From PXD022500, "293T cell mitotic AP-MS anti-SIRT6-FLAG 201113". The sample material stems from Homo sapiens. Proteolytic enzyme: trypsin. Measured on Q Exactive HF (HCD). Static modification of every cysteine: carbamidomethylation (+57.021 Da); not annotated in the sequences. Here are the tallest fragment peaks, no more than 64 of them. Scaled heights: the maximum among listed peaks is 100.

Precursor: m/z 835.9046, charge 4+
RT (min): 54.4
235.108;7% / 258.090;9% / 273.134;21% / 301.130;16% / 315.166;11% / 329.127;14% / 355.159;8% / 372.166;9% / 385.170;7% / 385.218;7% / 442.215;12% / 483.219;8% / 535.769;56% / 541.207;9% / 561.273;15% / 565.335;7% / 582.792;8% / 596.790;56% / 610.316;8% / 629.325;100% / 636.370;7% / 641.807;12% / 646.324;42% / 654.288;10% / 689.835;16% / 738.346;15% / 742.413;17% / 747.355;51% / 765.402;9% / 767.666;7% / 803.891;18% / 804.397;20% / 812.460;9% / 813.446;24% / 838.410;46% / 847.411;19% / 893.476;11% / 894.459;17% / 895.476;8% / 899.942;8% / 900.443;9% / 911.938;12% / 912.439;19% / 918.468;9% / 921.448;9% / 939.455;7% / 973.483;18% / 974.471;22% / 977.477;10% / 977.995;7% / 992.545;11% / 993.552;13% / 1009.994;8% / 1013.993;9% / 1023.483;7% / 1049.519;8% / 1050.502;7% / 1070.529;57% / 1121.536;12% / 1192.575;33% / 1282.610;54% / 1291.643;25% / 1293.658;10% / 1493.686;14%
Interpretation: unknown
Observed mass: 3339.589 Da